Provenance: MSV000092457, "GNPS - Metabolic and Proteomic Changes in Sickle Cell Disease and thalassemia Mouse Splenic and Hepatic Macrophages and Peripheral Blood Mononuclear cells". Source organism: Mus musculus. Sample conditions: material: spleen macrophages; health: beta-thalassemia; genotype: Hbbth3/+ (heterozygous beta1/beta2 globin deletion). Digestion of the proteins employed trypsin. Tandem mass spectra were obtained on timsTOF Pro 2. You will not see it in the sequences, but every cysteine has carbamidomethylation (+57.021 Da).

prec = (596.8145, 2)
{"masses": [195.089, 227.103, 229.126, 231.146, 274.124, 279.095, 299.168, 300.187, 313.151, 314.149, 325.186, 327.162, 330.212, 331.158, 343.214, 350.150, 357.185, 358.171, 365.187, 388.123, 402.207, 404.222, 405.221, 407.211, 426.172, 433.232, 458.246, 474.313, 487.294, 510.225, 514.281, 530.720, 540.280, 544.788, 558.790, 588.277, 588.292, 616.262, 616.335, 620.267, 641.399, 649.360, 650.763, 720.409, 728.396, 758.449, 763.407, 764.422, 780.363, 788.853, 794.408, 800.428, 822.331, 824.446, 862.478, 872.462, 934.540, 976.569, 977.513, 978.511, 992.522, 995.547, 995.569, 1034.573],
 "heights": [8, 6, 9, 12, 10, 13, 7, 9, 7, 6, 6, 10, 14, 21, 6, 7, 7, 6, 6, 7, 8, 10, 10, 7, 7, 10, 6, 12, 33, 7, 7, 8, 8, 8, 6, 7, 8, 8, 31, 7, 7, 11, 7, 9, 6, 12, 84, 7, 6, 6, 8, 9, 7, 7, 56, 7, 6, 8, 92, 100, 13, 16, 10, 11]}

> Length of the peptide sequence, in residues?
10 residues.

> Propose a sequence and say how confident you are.
SKDVFEQLAR, 99%

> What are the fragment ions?
ion	m/z
y2-NH3	229.126
b3-H2O	313.151
b3	331.158
y4	487.294
y9-NH3^2	544.788
precursor-NH3^2	588.292
y5	616.335
y6	763.407
y7	862.478
y8	977.513
y8 13C	978.511

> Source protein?
DNA replication licensing factor MCM3 (Mcm3, P25206), residues 292 to 301.

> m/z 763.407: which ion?
The annotation at m/z 763.407 is y6, which stands for the last 6 residues (FEQLAR), charge 1+.